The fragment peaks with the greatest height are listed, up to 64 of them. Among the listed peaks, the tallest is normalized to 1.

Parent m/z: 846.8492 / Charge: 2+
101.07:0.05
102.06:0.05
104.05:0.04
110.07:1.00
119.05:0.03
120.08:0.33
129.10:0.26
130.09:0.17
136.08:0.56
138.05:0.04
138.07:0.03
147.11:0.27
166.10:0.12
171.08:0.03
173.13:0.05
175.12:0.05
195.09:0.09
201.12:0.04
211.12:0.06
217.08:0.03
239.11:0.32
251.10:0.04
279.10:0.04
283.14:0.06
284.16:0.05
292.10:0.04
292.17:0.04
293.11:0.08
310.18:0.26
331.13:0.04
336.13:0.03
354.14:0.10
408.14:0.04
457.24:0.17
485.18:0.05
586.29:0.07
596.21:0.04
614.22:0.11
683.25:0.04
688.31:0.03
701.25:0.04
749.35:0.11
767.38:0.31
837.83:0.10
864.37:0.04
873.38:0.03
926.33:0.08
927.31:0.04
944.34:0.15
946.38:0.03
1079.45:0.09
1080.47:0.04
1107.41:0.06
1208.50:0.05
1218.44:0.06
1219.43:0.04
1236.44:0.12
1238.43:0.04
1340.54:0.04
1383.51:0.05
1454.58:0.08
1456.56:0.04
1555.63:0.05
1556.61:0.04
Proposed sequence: HTDMESQDYEFYK, probability 99%
Elemental formula: C74H101N17O27S | Calculated mass: 1691.6774 Da | Precursor mass error: +3.8 ppm | Source protein: HECT-type E3 ubiquitin transferase (HUWE1, X2JF73) | Species: Drosophila melanogaster | Precursor neutral mass: 1691.684 Da | Residues whose order the peaks leave open: none
Fragment matches: 147.11 (y1), 310.18 (y2), 457.24 (y3), 586.29 (y4), 749.35 (y5), 864.37 (y6), 1079.45 (y8), 1208.50 (y9), 1454.58 (y11), 1555.63 (y12), 239.11 (b2), 354.14 (b3), 485.18 (b4), 614.22 (b5), 701.25 (b6), 944.34 (b8), 1107.41 (b9), 1236.44 (b10), 1383.51 (b11), 129.10 (y1-H2O), 130.09 (y1-NH3), 292.17 (y2-H2O), 336.13 (b3-H2O), 596.21 (b5-H2O), 683.25 (b6-H2O), 926.33 (b8-H2O), 927.31 (b8-NH3), 1218.44 (b10-H2O), 1219.43 (b10-NH3), 211.12 (a2), 837.83 (precursor-H2O++), 217.08 (internal TD), 251.10 (internal DY-CO), 279.10 (internal DY), 293.11 (internal YE), 331.13 (internal SQD), 408.14 (internal DYE), 101.07 (imm Q), 102.06 (imm E), 104.05 (imm M), 110.07 (imm H), 120.08 (imm F), 136.08 (imm Y)

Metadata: Species: Drosophila melanogaster. The study asks how piRNA precursors from dual-strand clusters in Drosophila ovaries are exported from the nucleus, and identifies Bootlegger and Nxf3 as required factors. Nxf3 was immunoprecipitated from wild-type ovaries and its co-purifying proteins were identified by mass spectrometry. Ovaries from about 100 w1118 flies lysed in RIPA buffer, Nxf3 immunoprecipitated with an antibody on protein A/G magnetic beads, trypsin-digested on beads, analysed on a Q Exactive HF and searched with SequestHT in Proteome Discoverer 2.2. Enzymatic digestion was performed using trypsin. Instrument and fragmentation method: Q Exactive HF, HCD.